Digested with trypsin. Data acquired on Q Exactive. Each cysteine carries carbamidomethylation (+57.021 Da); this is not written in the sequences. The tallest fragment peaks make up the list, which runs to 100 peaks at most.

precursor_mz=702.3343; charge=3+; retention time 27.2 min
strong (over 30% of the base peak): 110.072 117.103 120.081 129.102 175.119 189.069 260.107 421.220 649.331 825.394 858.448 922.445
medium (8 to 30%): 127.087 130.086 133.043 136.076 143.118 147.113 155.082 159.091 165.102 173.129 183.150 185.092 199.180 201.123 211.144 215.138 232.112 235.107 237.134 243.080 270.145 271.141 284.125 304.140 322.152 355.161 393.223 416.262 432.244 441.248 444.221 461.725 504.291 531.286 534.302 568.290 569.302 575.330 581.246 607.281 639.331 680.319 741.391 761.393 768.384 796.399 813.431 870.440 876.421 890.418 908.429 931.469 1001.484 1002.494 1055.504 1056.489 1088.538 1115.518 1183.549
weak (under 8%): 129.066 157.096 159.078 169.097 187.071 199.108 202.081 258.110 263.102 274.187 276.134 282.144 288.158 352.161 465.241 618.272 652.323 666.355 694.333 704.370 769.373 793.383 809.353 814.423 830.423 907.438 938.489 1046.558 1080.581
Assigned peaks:
| m/z | ion |
|---|---|
| 175.119 | y1 |
| 274.187 | y2 |
| 421.220 | y3 |
| 568.290 | y4 |
| 639.331 | y5 |
| 825.394 | y7 |
| 922.445 | y8 |
| 461.725 | y8 2+ |
| 260.107 | b2 |
| 581.246 | b5 |
| 680.319 | b6 |
| 908.429 | b8 |
| 1055.504 | b9 |
| 1183.549 | b10 |
| 504.291 | y4-CH4SO |
| 276.134 | y4-NH3 2+ |
| 575.330 | y5-CH4SO |
| 704.370 | y6-CH4SO |
| 761.393 | y7-CH4SO |
| 858.448 | y8-CH4SO |
| 890.418 | b8-H2O |
| 232.112 | a2 |
| 652.323 | a6 |
| 258.110 | internal GEA |
| 284.125 | internal PGE |
| 304.140 | internal PSH-H2O |
| 322.152 | internal PSH |
| 355.161 | internal PGEA |
| 534.302 | internal PSHVL |
| 649.331 | internal PSHVLD |
| 110.072 | imm. H |
| 120.081 | imm. F |
| 133.043 | imm. C(cam) |
Top hit: VCPSHVLDFQPGEAFM[+15.9949]VR (99%)
Chemical formula: C93H141N25O27S2; Theoretical neutral mass: 2103.9870 Da; Explained intensity: 50%; Backbone bonds with an ion: 12 of 17; Precursor neutral mass: 2103.981 Da